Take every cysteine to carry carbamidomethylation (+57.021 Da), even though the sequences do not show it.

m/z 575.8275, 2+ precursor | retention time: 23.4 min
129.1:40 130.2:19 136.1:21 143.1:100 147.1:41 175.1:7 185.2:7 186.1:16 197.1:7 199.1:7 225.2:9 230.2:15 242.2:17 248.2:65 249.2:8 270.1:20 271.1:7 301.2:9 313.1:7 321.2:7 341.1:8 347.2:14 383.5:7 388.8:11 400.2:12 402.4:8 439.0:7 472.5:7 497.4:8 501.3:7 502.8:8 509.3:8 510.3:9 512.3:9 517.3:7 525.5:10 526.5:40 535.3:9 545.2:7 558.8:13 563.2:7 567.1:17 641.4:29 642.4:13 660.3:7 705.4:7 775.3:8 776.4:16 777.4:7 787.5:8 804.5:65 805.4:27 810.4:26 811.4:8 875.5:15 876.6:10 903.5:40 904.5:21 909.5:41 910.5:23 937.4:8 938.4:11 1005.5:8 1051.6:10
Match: VK[Methyl]VGNEYVTK (prob. 0.90)
Modified residues: methylation on K2 | Calculated mass: 1149.6394 Da | Share of listed intensity explained: 61% | Observed mass: 1149.640 Da
Interpreted peaks:
mz,ion
147.1,y1
248.2,y2
347.2,y3
510.3,y4
810.4,y7
909.5,y8
1051.6,y9
526.5,y9++
242.2,b2
341.1,b3
512.3,b5
641.4,b6
321.2,b6++
804.5,b7
903.5,b8
502.8,b9++
129.1,y1-H2O
230.2,y2-H2O
517.3,y9-H2O++
225.2,b2-NH3
787.5,b7-NH3
875.5,a8
567.1,parent-H2O++
136.1,Imm-Y
642.4,b6 M+1
805.4,b7 M+1
811.4,y7 M+1
904.5,b8 M+1
910.5,y8 M+1

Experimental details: The origin of the sample is Homo sapiens. Proteolysis was carried out with trypsin. Instrument and fragmentation method: Orbitrap Fusion, HCD. Fragment tolerance: 0.5 m/z.